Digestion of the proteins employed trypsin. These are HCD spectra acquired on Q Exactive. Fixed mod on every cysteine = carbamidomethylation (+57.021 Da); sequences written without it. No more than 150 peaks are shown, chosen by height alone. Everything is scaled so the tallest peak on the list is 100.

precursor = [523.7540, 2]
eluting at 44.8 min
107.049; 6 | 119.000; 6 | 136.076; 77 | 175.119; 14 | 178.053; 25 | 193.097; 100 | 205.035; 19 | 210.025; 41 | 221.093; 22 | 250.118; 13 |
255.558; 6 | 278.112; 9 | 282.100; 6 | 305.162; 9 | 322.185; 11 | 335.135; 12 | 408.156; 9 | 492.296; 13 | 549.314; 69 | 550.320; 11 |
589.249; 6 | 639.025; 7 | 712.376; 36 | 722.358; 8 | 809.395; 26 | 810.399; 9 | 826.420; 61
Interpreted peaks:
- 193.097: a2+
- 136.076: imm. Y
- 549.314: y5+
- 826.420: y7+
- 712.376: y6+
- 809.395: y7-NH3+
- 221.093: b2+
- 175.119: y1+
- 250.118: int(YN-CO)
- 492.296: y4+
- 335.135: b3+
- 550.320: y5+ 13C
- 322.185: y2+
- 305.162: y2-NH3+
- 810.399: y7-NH3+ 13C
- 278.112: int(YN)
Peptide: GYNYGGIFR
Match confidence: 0.99
Precursor mass error: -4.5 ppm | Share of listed intensity explained: 78% | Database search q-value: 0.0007 | Measured neutral mass: 1045.493 Da | Order not shown by the fragments: G1-Y2, G6-I7